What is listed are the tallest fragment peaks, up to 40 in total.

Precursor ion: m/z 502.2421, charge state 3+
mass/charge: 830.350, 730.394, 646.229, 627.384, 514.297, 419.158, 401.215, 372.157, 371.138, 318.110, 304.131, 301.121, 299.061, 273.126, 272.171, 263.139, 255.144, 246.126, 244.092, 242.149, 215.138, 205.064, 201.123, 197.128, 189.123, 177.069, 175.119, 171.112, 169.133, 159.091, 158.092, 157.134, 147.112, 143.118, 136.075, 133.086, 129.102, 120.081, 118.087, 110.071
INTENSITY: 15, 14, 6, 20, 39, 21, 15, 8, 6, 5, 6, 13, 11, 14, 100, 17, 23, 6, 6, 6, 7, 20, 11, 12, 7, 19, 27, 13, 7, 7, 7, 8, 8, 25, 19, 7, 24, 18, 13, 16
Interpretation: TCVDINECLLEPR
Assignment confidence: almost certain, 99%
Organism: Homo sapiens
Measured neutral mass: 1503.704 Da
Stretches of unproven order: T1-C2, I5-E7
Peak identities:
m/z 158.092: y1-NH3
m/z 175.119: y1
m/z 177.069: a2
m/z 205.064: b2
m/z 244.092: int(NE)
m/z 255.144: y2-NH3
m/z 272.171: y2
m/z 304.131: b3
m/z 318.110: int(CVD)
m/z 401.215: y3
m/z 419.158: b4
m/z 514.297: y4
m/z 627.384: y5
m/z 730.394: y6

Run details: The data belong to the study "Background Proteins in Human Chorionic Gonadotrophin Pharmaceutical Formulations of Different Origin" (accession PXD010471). The sample material stems from Homo sapiens. Peptides were produced with trypsin as the protease. Data were collected with HCD fragmentation on Q Exactive.